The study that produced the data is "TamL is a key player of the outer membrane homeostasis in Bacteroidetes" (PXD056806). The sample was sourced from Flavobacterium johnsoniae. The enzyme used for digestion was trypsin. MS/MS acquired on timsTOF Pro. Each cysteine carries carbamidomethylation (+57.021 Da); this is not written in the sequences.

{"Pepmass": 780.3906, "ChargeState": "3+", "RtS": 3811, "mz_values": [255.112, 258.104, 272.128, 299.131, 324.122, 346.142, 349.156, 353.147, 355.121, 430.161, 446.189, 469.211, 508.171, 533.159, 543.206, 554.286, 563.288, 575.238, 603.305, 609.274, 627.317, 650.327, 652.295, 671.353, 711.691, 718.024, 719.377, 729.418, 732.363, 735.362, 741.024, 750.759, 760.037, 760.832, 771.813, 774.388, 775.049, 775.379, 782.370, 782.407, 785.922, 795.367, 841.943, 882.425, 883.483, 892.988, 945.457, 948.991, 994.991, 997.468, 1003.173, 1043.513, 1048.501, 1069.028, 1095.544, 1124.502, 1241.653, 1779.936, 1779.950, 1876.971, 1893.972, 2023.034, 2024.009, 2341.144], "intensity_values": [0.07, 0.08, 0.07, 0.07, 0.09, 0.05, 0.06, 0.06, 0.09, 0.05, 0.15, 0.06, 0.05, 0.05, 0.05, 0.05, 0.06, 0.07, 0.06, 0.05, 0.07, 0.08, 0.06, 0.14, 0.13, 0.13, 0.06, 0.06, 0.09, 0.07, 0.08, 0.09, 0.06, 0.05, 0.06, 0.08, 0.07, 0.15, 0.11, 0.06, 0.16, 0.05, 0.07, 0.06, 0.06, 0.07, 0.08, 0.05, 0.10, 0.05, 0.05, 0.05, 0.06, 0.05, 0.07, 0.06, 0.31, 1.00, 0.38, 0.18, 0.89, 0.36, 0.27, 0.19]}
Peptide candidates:
#1 TSQENPNDIVSAYKDNVAFVK (prob. 90%)
Precursor error: +2.5 ppm; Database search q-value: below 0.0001; Protein match: Phosphoribosylformylglycinamidine synthase (purL, A0A1J7BM76); Protein positions: 195-215; Residues the ladder does not order: T1-Q3, N7-V10, S11-K21
Annotated peaks:
1241.653	y11
841.943	y15^2+
1779.936	y16
1893.972	y17
2023.034	y18
446.189	b4
543.206	b5-NH3
774.388	parent-H2O^3+